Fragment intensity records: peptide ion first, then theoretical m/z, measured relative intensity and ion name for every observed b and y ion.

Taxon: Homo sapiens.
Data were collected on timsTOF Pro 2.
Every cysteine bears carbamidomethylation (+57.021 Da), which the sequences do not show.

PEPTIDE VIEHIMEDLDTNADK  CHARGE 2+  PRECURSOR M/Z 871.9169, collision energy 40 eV
    342.202|37 "b(3)"
    447.220|26 "y(4)"
    479.261|56 "b(4)"
    548.267|37 "y(5)"
    592.345|100 "b(5)"
    663.294|38 "y(6)"
    723.386|38 "b(6)"
    776.378|17 "y(7)"
    852.428|18 "b(7)"
    891.405|61 "y(8)"
    967.455|36 "b(8)"
    1020.448|30 "y(9)"
    1080.539|11 "b(9)"
    1151.489|19 "y(10)"
    1195.566|28 "b(10)"
    1264.573|28 "y(11)"
    1410.657|6 "b(12)"
    1481.694|13 "b(13)"
    1530.674|15 "y(13)"

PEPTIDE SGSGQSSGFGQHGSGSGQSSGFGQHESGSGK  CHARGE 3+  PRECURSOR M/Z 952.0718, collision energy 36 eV
    289.114|56 "b(4)"
    504.205|30 "b(6)"
    545.749|68 "y(11)²⁺"
    591.237|51 "b(7)"
    701.321|60 "y(7)"
    869.375|45 "y(19)²⁺"
    886.401|73 "y(9)"
    937.904|100 "y(20)²⁺"
    1103.979|68 "y(23)²⁺"
    1132.489|70 "y(24)²⁺"
    1176.005|47 "y(25)²⁺"
    1462.594|51 "b(17)"

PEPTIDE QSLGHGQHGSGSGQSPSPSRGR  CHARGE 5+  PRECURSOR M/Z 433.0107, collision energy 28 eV
    286.667|60 "y(5)²⁺"
    329.182|37 "b(3)"
    330.183|54 "y(6)²⁺"
    378.709|100 "y(7)²⁺"
    422.225|71 "y(8)²⁺"
    486.254|41 "y(9)²⁺"
    514.765|48 "y(10)²⁺"
    523.262|15 "b(5)"
    558.281|46 "y(11)²⁺"
    572.326|66 "y(5)"
    580.284|35 "b(6)"
    595.768|48 "b(13)²⁺"
    630.308|32 "y(13)²⁺"
    658.819|27 "y(14)²⁺"
    659.358|66 "y(6)"
    659.798|31 "b(14)²⁺"
    845.401|19 "b(8)"
    887.399|27 "b(19)²⁺"